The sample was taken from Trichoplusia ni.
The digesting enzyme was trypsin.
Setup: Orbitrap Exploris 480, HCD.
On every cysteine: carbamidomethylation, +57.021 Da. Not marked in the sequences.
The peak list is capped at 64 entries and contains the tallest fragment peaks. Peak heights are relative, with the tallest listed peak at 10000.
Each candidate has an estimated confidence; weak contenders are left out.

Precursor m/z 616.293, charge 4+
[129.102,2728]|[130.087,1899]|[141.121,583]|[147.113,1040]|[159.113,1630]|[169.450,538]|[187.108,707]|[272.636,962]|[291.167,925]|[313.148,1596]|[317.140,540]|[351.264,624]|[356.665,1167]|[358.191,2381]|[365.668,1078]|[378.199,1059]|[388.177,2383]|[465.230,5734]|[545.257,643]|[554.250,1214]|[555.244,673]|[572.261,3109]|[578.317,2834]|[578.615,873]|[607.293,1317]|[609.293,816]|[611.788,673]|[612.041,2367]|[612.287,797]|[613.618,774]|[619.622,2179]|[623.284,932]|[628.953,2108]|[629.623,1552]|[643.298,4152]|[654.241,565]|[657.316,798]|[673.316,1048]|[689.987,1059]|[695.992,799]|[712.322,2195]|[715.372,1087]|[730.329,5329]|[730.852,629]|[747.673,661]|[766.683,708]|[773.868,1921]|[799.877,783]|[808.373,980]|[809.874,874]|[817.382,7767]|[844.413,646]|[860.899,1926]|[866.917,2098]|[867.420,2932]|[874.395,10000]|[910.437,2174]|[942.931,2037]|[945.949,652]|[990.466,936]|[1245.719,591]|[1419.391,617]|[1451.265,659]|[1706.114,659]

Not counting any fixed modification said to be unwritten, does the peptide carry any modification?
None to report.

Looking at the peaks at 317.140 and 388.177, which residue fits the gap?
Observed 71.037, residue mass 71.037, matched to alanine (A).

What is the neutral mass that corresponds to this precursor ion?
Computed: 2461.143 Da. Method: (m/z − 1.00728) × 4.

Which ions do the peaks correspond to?
y(1) +K at 147.113; y(3) +SG at 291.167; y(4) +S at 378.199; y(5) +S at 465.230; y(6) +I at 578.317; y(7) +H at 715.372; y(7)²⁺ at 358.191; y(8) +E at 844.413; y(14)²⁺ at 773.868; y(15)²⁺ +S at 817.382; y(15)³⁺ at 545.257; y(16)²⁺ +V at 866.917; y(17)²⁺ +S at 910.437; y(17)³⁺ at 607.293; y(18)²⁺ +A at 945.949; b(2) +RC at 317.140; b(3) +A at 388.177; b(5) +PS at 572.261; b(6) +A at 643.298; b(7) +S at 730.329; b(7)²⁺ at 365.668; b(13)²⁺ at 673.316; b(15)²⁺ +WS at 809.874; b(16)²⁺ +E at 874.395; b(17)²⁺ +H at 942.931; b(17)³⁺ at 628.953; y(1)-H2O at 129.102; y(1)-NH3 at 130.087; y(2)-NH3 at 187.108; y(15)-H2O²⁺ at 808.373; b(5)-H2O at 554.250; b(6)-H2O²⁺ at 313.148; b(7)-H2O at 712.322; b(7)-H2O²⁺ at 356.665; b(18)-H2O²⁺ at 990.466; precursor-H2O⁴⁺ at 611.788; precursor-NH3⁴⁺ at 612.041; precursor-NH3⁴⁺ iso1 at 612.287; y(16)²⁺ iso1 at 867.420

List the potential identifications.
RCAPSASVSSGREWSEHISSSGK [secure]

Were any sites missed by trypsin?
2 in total, after R1 and R12.

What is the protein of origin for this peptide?
WW domain-containing adapter protein with coiled-coil homolog isoform X1 (LOC113495976, A0A7E5VR94), residues 159 to 181.